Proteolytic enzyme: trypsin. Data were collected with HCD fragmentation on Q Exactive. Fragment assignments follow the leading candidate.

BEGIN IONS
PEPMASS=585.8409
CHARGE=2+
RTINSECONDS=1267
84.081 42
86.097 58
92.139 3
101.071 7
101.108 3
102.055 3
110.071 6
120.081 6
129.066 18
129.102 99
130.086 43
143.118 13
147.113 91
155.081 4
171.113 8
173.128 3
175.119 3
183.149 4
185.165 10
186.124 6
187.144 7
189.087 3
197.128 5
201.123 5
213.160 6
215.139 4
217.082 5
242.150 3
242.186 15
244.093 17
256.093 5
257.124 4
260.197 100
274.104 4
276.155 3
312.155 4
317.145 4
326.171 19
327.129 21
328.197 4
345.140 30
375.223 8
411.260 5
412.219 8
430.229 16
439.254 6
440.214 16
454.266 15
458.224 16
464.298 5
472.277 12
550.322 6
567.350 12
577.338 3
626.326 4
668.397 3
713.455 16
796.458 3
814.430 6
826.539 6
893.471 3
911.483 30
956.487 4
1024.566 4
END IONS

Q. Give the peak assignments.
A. 84.081: immonium K-NH3, 86.097: immonium L/I, 101.071: a(2), 101.108: immonium K, 129.066: b(2), 129.102: y(1)-H2O, 130.086: y(1)-NH3, 147.113: y(1), 187.144: internal TI-CO, 189.087: internal DT-CO, 197.128: internal TI-H2O, 215.139: internal TI, 217.082: internal DT, 242.186: y(2)-H2O, 244.093: b(3), 256.093: internal GDT-H2O, 260.197: y(2), 274.104: internal GDT, 317.145: a(4), 326.171: internal PID, 327.129: b(4)-H2O, 345.140: b(4), 375.223: y(3), 430.229: a(5), 439.254: internal PIDI, 440.214: b(5)-H2O, 454.266: internal KPID, 458.224: b(5), 464.298: y(8)^2, 550.322: y(10)^2, 567.350: y(5)-H2O, 713.455: y(6), 796.458: b(8), 826.539: y(7), 893.471: b(9)-H2O, 911.483: b(9), 1024.566: b(10)

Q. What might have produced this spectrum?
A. AGDTIKPIDIK (prob. 99%)

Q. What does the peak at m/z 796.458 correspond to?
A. The peak at m/z 796.458 is b(8): the first 8 residues (AGDTIKPI), charge 1+.

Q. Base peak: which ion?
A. The peak at m/z 260.197 is assigned to y(2), which represents the last 2 residues (IK), charge 1+.

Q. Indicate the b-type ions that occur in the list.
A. b2, b3, b4, b5, b8, b9 and b10.